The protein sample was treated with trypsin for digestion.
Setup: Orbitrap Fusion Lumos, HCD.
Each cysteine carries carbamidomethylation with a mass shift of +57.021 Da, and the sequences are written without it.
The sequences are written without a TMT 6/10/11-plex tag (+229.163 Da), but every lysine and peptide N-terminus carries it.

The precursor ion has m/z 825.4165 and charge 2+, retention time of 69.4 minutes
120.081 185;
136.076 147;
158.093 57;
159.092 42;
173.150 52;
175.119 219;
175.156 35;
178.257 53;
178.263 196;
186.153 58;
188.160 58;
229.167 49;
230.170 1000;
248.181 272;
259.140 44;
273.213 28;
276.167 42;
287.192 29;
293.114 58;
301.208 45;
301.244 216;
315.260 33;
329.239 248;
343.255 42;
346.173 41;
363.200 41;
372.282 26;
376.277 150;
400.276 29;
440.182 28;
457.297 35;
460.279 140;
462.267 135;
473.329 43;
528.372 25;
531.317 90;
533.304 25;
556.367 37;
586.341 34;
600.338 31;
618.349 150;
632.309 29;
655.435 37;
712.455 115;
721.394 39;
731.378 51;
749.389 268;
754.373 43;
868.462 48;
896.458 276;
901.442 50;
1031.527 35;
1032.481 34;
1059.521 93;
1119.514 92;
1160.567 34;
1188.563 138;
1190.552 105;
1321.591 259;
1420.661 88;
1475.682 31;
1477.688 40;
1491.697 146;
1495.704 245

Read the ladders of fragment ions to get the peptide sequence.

Neutral mass 1648.818 Da (precursor m/z 825.4165, 2+).

Series: y; read from: C-terminus; start: water plus a proton (19.018):
y1 175.119: +156.101 = R
y2 276.167: +101.048 = T
y3 363.200: +87.033 = S
y4 462.267: +99.067 = V
y6 754.373: +292.106 = a gap that may be E + Y (this step gives no order)
y7 901.442: +147.069 = F
y8 1032.481: +131.039 = M
y9 1119.514: +87.033 = S
y10 1190.552: +71.038 = A
y11 1321.591: +131.039 = M
Spacing between the final y ion and MH+: 328.23 = V with the terminal +229.16

The b series is read from the N-terminus and starts from a proton (1.007):
b1 329.239: +328.232 = V with the terminal +229.16
b2 460.279: +131.040 = M
b3 531.317: +71.038 = A
b4 618.349: +87.032 = S
b5 749.389: +131.040 = M
b6 896.458: +147.069 = F
b7 1059.521: +163.063 = Y
b8 1188.563: +129.042 = E

The peptide matched here is VMASMFYEVSTR; its mass is calculated as 1648.816 Da.

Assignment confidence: secure, 99%
Identified fragments: [(175.12, "y1"), (276.17, "y2"), (363.20, "y3"), (462.27, "y4"), (754.37, "y6"), (901.44, "y7"), (1032.48, "y8"), (1119.51, "y9"), (1190.55, "y10"), (1321.59, "y11"), (329.24, "b1"), (460.28, "b2"), (531.32, "b3"), (618.35, "b4"), (749.39, "b5"), (896.46, "b6"), (1059.52, "b7"), (1188.56, "b8"), (158.09, "y1-17"), (259.14, "y2-17"), (346.17, "y3-17"), (600.34, "b4-18"), (731.38, "b5-18"), (301.24, "a1"), (721.39, "a5"), (868.46, "a6"), (1031.53, "a7"), (1160.57, "a8"), (293.11, "int YE"), (440.18, "int FYE"), (120.08, "imm(F)"), (136.08, "imm(Y)"), (230.17, "intact tag")]